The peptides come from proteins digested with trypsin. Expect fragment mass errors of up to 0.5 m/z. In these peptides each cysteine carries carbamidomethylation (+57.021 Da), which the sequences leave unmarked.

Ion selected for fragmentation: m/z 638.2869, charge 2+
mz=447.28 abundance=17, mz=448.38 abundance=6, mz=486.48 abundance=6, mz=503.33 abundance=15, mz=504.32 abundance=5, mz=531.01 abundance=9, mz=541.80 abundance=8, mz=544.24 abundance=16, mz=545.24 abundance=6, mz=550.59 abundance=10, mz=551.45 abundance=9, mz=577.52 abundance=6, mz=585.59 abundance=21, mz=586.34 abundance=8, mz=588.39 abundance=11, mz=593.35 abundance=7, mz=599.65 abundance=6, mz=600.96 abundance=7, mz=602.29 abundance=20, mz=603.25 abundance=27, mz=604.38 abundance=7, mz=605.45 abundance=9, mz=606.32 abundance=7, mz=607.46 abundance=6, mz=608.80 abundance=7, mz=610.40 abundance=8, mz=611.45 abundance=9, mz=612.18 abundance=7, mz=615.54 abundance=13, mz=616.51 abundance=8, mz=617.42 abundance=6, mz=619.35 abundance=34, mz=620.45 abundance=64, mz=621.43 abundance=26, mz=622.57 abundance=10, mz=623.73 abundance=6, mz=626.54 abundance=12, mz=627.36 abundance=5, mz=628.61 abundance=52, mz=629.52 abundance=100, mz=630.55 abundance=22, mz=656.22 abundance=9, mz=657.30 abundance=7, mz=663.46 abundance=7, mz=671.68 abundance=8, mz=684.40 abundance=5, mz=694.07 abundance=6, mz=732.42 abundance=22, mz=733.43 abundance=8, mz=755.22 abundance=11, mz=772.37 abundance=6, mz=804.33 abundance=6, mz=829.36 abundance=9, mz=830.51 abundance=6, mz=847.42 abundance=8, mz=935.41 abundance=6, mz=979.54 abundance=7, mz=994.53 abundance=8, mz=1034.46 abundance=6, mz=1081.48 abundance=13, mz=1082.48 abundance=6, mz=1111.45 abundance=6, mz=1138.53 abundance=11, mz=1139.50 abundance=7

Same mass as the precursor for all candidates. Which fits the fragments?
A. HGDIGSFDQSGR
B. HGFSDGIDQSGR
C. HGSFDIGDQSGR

C
b and y ions matched in the spectrum: 5 for A, 9 for B and 11 for C.

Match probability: 99%
Peak labels: 447.28 = y4+, 448.38 = y4+ isotope, 544.24 = b5+, 602.29 = y6-NH3+, 619.35 = y6+, 629.52 = p-H2O++, 657.30 = b6+, 732.42 = y7+, 733.43 = y7+ isotope, 829.36 = b8+, 847.42 = y8+, 994.53 = y9+, 1081.48 = y10+, 1082.48 = y10+ isotope, 1138.53 = y11+, 1139.50 = y11+ isotope